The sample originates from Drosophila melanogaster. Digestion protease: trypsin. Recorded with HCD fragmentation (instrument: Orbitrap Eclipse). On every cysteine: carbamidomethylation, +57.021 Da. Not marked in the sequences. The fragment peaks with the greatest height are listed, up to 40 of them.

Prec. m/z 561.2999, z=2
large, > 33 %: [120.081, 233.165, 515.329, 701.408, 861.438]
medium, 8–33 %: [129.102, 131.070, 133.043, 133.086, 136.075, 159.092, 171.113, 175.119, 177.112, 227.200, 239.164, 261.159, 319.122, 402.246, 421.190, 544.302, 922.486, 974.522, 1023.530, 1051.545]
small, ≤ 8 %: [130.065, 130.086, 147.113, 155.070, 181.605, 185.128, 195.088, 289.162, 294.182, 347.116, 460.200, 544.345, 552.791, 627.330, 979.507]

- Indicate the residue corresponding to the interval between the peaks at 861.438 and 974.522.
  Difference 113.084, in line with leucine or isoleucine (L/I) (residue mass 113.084).

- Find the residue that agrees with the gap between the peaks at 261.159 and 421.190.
  That is a gap of 160.031, so it matches cysteine (C) with carbamidomethylation (residue mass 160.031).

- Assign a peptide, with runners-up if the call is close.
  #1 FLCWLLNR - 99%

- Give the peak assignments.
  175.119 → y1
289.162 → y2
402.246 → y3
515.329 → y4
701.408 → y5
861.438 → y6
974.522 → y7
261.159 → b2
421.190 → b3
233.165 → a2
552.791 → precursor-NH3^2
319.122 → int(CW-CO)
347.116 → int(CW)
460.200 → int(LCW)
120.081 → immonium F
133.043 → immonium C(cam)
159.092 → immonium W